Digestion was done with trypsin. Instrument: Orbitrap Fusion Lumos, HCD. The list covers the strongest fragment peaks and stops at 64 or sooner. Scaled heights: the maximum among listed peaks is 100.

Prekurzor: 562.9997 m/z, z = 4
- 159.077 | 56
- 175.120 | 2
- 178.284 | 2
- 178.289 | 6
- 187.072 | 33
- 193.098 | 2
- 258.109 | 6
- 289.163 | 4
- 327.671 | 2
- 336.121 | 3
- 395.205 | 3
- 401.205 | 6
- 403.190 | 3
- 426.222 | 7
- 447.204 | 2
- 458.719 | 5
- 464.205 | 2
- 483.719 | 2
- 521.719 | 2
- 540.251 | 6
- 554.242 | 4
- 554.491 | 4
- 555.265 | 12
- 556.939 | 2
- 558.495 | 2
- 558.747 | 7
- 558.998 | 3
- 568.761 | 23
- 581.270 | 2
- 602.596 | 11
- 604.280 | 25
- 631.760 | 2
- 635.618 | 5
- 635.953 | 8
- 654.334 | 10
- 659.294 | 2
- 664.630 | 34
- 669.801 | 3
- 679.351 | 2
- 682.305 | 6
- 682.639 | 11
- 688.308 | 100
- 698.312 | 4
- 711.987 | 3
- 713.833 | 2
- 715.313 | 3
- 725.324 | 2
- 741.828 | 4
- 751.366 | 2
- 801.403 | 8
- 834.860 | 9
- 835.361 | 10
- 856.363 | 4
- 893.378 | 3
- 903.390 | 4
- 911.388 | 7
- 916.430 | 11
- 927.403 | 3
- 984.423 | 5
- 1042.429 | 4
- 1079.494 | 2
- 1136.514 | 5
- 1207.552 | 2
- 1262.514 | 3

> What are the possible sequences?
DAASVHGESGMAGYDFVEHNR (confident)

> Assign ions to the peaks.
a2 159.077
y1 175.120
b2 187.072
b3 258.109
y2 289.163
y5++ 327.671
int GYD 336.121
int ASVH 395.205
y6++ 401.205
y10+++ 403.190
y3 426.222
y7++ 458.719
b11++ 521.719
y8++ 540.251
y4 555.265
prec-H2O++++ 558.495
prec-NH3++++ 558.747
prec-NH3++++ M+1 558.998
y9++ 568.761
b6 581.270
y16+++ 602.596
y10++ 604.280
y17+++ 635.618
y17+++ M+1 635.953
y5 654.334
y18+++ 664.630
y11++ 669.801
y19+++ 688.308
y12++ 698.312
y20+++ 711.987
y13++ 741.828
y6 801.403
y15++ 834.860
y15++ M+1 835.361
b10-H2O 893.378
y16++ 903.390
b10 911.388
y7 916.430
b11 1042.429
y8 1079.494
y9 1136.514
y10 1207.552

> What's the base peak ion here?
The identity of the m/z 688.308 peak is y19+++: the last 19 residues (ASVHGESGMAGYDFVEHNR), charge 3+.

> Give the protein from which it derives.
Non-specific ribonucleoside hydrolase RihC (rihC, Q8XA41), residues 76 to 96.

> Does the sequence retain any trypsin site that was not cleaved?
There are none.

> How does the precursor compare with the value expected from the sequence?
Theoretical m/z = 562.9974, thus error = +4.2 ppm.